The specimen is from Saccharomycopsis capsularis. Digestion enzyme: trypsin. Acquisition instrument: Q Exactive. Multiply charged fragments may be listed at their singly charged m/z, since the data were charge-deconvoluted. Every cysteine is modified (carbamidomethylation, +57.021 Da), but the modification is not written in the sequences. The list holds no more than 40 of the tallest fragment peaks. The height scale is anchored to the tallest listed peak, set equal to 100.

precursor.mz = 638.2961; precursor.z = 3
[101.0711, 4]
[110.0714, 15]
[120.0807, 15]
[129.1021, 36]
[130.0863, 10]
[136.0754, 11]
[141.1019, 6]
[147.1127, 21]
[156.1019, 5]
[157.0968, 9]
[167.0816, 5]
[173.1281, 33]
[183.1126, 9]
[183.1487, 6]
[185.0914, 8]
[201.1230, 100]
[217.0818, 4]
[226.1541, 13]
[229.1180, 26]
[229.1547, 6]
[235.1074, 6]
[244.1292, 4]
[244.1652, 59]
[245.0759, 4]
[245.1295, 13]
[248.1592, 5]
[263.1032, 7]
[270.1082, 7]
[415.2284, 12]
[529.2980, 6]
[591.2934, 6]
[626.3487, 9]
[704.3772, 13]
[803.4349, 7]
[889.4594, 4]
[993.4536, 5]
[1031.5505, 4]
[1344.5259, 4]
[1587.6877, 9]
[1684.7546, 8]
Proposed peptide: DLPSMNYVHDDPDGIPK
Chance of being right: 0.90
Share of listed intensity explained: 67%; Backbone bonds with an ion: 7 of 16; Residues whose order the peaks leave open: D1-L2, S4-V8, H9-D11, D13-I15
Peak identities: 147.11 = y1; 244.17 = y2; 529.30 = y5; 626.35 = y6; 993.45 = y9; 1587.69 = y14; 1684.75 = y15; 229.12 = b2; 129.10 = y1-H2O; 130.09 = y1-NH3; 226.15 = y2-H2O; 201.12 = a2; 157.10 = internal PS-CO; 167.08 = internal PS-H2O; 185.09 = internal PS; 270.11 = internal PDG; 110.07 = imm H; 136.08 = imm Y